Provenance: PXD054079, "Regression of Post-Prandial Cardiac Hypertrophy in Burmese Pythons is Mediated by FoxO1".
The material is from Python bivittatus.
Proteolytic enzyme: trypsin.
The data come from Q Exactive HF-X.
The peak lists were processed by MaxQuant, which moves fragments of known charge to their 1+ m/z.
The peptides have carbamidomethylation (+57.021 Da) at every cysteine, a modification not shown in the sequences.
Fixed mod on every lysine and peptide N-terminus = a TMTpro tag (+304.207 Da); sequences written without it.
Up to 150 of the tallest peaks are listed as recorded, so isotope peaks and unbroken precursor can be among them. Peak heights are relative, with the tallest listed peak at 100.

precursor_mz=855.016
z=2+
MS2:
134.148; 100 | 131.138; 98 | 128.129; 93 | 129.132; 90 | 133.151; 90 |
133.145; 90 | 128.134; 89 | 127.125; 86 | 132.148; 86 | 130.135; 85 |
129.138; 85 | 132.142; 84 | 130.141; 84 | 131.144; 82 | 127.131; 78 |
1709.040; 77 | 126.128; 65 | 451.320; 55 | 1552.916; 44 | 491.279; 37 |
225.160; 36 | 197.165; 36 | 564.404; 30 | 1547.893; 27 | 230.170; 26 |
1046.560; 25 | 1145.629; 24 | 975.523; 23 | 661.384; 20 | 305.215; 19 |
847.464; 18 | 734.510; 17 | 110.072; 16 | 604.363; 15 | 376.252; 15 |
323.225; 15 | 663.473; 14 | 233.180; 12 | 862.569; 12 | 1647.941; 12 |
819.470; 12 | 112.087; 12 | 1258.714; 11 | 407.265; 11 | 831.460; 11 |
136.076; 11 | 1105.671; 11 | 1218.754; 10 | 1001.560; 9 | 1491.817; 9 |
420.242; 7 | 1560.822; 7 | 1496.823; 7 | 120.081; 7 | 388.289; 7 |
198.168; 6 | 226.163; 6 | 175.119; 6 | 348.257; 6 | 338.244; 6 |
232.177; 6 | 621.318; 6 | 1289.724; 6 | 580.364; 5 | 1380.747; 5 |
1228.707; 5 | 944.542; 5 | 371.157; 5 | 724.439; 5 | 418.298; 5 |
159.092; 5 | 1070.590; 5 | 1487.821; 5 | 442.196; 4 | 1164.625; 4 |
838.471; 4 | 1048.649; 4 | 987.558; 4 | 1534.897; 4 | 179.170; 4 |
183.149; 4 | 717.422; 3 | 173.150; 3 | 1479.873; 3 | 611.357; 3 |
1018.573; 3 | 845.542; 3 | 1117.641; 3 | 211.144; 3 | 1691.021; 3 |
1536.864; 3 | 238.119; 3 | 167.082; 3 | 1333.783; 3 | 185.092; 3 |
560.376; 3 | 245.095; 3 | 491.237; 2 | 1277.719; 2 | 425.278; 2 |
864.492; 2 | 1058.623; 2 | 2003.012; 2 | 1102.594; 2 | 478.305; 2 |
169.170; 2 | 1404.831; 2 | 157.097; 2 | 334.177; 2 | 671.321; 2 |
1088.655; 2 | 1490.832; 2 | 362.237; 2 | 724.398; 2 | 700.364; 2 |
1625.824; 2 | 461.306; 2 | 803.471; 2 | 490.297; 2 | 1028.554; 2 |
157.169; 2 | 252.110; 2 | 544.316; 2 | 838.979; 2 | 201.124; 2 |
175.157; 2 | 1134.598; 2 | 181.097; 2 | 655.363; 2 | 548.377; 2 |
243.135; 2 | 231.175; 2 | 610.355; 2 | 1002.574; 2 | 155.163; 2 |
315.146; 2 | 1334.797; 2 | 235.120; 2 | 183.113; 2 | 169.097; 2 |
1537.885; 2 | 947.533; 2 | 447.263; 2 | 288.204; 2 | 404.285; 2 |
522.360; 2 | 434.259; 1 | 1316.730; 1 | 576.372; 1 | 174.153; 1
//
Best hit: ADLGWQAVLK, 99%
Mods: only the fixed ones
Matched intensity: 73%
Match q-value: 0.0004
From protein: Nuclear-interacting partner of ALK-like isoform X1 (LOC103061009, A0A9F2WKR7)
Protein's organism: Python bivittatus
Order taken from the database: none
Annotated peaks:
126.128,reporter
127.125,reporter
127.131,reporter
128.129,reporter
128.134,reporter
129.132,reporter
129.138,reporter
130.135,reporter
130.141,reporter
131.138,reporter
131.144,reporter
132.142,reporter
132.148,reporter
133.145,reporter
133.151,reporter
134.148,reporter
159.092,Imm-W
305.215,tag ion
348.257,a1
376.252,b1
451.320,y1
491.279,b2
564.404,y2
576.372,a3
604.363,b3
661.384,b4
663.473,y3
734.510,y4
819.470,a5
845.542,y5-NH3
847.464,b5
862.569,y5
947.533,a6
975.523,b6
1028.554,b7-H2O
1046.560,b7
1048.649,y6
1105.671,y7
1145.629,b8
1218.754,y8
1258.714,b9
1333.783,y9
1334.797,y9 M+1